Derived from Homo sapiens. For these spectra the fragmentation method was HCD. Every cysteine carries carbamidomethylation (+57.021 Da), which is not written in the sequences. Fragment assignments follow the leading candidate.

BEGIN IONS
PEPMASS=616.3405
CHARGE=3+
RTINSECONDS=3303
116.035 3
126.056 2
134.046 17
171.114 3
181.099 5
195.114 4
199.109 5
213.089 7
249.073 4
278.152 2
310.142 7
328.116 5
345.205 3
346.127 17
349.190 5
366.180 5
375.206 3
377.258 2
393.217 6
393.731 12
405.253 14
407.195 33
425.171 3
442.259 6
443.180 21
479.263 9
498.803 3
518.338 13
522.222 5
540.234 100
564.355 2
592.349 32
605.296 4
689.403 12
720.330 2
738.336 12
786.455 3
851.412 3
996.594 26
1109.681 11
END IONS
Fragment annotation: 116.035 [y(1)-H2O], 134.046 [y(1)], 171.114 [internal-PT-CO], 181.099 [internal-PT-H2O], 195.114 [internal-PP], 199.109 [internal-PT], 213.089 [internal-PD], 249.073 [y(2)], 310.142 [internal-PPD], 328.116 [y(3)-H2O], 345.205 [b(6)++], 346.127 [y(3)], 366.180 [b(3)], 393.217 [internal-PTPP], 393.731 [b(7)++], 405.253 [internal-LPPP], 407.195 [internal-PPPD], 425.171 [y(4)-H2O], 442.259 [b(8)++], 443.180 [y(4)], 479.263 [b(4)], 498.803 [b(9)++], 518.338 [internal-PPPLI], 522.222 [y(5)-H2O], 540.234 [y(5)], 564.355 [a(5)], 592.349 [b(5)], 605.296 [internal-PTPPPD], 689.403 [b(6)], 720.330 [y(7)-H2O], 738.336 [y(7)], 786.455 [b(7)], 996.594 [b(9)], 1109.681 [b(10)]
Top candidate: DLHILPPPLIPTPPPDD
ID confidence: 99%
Formula: C87H135N19O25
Theoretical neutral mass: 1845.9877 Da
Cleavages seen: 13 of 16
Protein: Sorting nexin-15 (SNX15, Q9NRS6)
Protein positions: 137-153
Taxon: Homo sapiens
Neutral mass: 1846.000 Da